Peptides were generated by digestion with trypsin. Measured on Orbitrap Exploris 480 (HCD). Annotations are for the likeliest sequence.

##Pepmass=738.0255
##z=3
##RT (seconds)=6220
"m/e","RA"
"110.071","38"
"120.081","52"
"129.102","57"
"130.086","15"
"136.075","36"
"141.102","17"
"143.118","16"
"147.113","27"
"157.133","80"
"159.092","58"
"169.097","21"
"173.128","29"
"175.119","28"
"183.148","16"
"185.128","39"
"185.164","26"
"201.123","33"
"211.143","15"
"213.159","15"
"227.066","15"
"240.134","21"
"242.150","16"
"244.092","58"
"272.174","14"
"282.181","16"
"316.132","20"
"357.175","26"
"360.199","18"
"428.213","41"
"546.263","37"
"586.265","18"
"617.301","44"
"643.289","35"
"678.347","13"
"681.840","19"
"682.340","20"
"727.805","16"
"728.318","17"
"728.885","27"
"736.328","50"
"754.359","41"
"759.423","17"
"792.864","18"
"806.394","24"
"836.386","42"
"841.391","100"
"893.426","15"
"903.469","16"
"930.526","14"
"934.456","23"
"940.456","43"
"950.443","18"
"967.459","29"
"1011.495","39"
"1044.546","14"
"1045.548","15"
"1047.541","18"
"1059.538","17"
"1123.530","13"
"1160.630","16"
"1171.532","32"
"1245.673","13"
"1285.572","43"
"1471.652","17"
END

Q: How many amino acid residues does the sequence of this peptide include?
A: 20 residues in total.

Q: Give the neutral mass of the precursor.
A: M = (m/z − 1.00728) × 3 = 2211.055 Da.

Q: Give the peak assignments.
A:
175.119 → y1
360.199 → y3
546.263 → y5
617.301 → y6
754.359 → y7
841.391 → y8
940.456 → y9
1011.495 → y10
1171.532 → y11
586.265 → y11^2
1285.572 → y12
643.289 → y12^2
1471.652 → y13
736.328 → y13^2
792.864 → y14^2
836.386 → y15^2
950.443 → y17^2
185.128 → b2
428.213 → b4
157.133 → a2
173.128 → int IS-CO
201.123 → int IS
242.150 → int LQ
244.092 → int QD
357.175 → int LQD
110.071 → immonium H
159.092 → immonium W

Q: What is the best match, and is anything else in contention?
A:
1) ALQDISLWNC[Carbamidomethyl]AVSHAGEQGR	high, 99%

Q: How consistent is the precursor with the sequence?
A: The calculated m/z equals 738.0236; accordingly, the error equals +2.5 ppm.